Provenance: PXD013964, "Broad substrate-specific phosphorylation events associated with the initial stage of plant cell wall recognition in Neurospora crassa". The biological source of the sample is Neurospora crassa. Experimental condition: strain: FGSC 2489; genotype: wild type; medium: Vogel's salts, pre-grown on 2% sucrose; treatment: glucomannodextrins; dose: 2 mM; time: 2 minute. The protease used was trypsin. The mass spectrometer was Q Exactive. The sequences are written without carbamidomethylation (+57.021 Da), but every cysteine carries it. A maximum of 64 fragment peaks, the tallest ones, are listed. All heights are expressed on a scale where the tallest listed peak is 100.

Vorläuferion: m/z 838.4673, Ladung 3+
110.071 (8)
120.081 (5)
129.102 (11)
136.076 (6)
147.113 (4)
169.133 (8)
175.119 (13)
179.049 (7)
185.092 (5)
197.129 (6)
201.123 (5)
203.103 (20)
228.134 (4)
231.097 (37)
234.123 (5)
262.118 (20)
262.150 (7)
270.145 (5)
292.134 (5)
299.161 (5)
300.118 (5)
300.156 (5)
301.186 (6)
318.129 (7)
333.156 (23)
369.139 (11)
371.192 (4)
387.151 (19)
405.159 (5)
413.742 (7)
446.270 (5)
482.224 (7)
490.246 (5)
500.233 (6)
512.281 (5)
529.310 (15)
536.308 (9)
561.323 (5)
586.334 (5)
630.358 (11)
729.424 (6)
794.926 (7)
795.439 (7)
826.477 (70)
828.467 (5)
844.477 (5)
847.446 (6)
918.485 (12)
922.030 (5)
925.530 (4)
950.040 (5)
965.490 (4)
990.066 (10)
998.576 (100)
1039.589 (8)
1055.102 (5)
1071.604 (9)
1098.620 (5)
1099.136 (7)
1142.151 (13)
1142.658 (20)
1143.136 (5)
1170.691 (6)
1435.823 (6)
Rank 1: TESSLPGHLRPSVINVPVTPGISR - near certain
Elemental formula: C110H185N33O34
Monoisotopic mass: 2512.3762 Da
Precursor error: +1.6 ppm
Cleavages seen: 14 of 23
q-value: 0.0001
Organism: Neurospora crassa
Residues the ladder does not order: T1-E2, G7-R10, P11-I14, P20-I22
Peak labels:
110.071 (8) H immonium
120.081 (5) unknown
129.102 (11) unknown
136.076 (6) unknown
147.113 (4) unknown
169.133 (8) internal VP-CO
175.119 (13) y1
179.049 (7) unknown
185.092 (5) internal PS
197.129 (6) internal VP
201.123 (5) internal SL
203.103 (20) a2
228.134 (4) internal IN
231.097 (37) b2
234.123 (5) unknown
262.118 (20) unknown
262.150 (7) y2
270.145 (5) unknown
292.134 (5) unknown
299.161 (5) unknown
300.118 (5) b3-H2O
300.156 (5) unknown
301.186 (6) unknown
318.129 (7) b3
333.156 (23) unknown
369.139 (11) unknown
371.192 (4) unknown
387.151 (19) b4-H2O
405.159 (5) b4
413.742 (7) y8(2+)
446.270 (5) unknown
482.224 (7) unknown
490.246 (5) unknown
500.233 (6) b5-H2O
512.281 (5) y5-NH3
529.310 (15) y5
536.308 (9) unknown
561.323 (5) internal PGHLR
586.334 (5) unknown
630.358 (11) y6
729.424 (6) y7
794.926 (7) b15(2+)
795.439 (7) unknown
826.477 (70) y8
828.467 (5) unknown
844.477 (5) unknown
847.446 (6) unknown
918.485 (12) unknown
922.030 (5) unknown
925.530 (4) unknown
950.040 (5) y18(2+)
965.490 (4) unknown
990.066 (10) y19-NH3(2+)
998.576 (100) y19(2+)
1039.589 (8) y10
1055.102 (5) y20(2+)
1071.604 (9) unknown
1098.620 (5) y21(2+)
1099.136 (7) unknown
1142.151 (13) y22(2+)
1142.658 (20) y22(2+) iso1
1143.136 (5) unknown
1170.691 (6) unknown
1435.823 (6) y14